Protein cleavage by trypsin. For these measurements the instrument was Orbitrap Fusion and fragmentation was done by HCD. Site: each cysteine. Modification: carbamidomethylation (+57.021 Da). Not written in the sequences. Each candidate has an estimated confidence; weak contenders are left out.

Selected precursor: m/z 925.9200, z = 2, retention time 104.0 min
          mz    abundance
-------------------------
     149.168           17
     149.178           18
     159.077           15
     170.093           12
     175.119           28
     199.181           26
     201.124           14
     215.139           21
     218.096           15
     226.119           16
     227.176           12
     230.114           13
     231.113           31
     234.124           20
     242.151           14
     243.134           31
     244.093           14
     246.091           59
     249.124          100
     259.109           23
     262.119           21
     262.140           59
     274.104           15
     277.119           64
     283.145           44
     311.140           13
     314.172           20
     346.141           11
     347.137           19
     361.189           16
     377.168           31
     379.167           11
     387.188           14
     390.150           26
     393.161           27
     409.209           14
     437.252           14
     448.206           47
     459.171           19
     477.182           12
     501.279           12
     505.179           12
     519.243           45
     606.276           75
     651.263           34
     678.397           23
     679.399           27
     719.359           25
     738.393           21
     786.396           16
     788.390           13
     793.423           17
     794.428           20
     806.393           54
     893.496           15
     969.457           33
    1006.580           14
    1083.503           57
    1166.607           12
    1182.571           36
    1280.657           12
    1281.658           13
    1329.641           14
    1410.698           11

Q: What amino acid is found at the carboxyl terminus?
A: Lysine (K)

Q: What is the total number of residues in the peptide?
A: A total of 16 residues.

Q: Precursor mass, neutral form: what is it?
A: Applying (m/z − 1.00728) × 2 yields 1849.825 Da.

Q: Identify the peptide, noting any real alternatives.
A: EFMNFVNYSLSAADDK
Chance of being right: 0.99

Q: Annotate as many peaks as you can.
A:
| m/z | ion |
|---|---|
| 249.124 | a2 |
| 606.276 | y6 |
| 277.119 | b2 |
| 246.091 | internal MN |
| 262.140 | y2 |
| 1083.503 | y10 |
| 806.393 | y8 |
| 448.206 | y4 |
| 519.243 | y5 |
| 1182.571 | y11 |
| 651.263 | b5-18 |
| 969.457 | y9 |
| 377.168 | y3 |
| 393.161 | internal FMN |
| 390.150 | b3-18 |
| 719.359 | y7 |
| 259.109 | b2-18 |
| 262.119 | internal NF |
| 234.124 | internal NF-28 |
| 361.189 | internal NFV |
| 218.096 | internal MN-28 |
| 159.077 | internal SA |
| 1329.641 | y12 |
| 201.124 | internal SL |
| 230.114 | internal SAA |
| 505.179 | b4-17 |

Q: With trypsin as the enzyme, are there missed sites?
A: Count: 0.

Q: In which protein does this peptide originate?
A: MORN repeat protein (HMPREF0397_2085, D5RFV0), residues 104 to 119.

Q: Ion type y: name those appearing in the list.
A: y2, y3, y4, y5, y6, y7, y8, y9, y10, y11 and y12.

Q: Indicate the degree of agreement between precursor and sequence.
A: The error is +3.3 ppm relative to the theoretical m/z of 925.9169.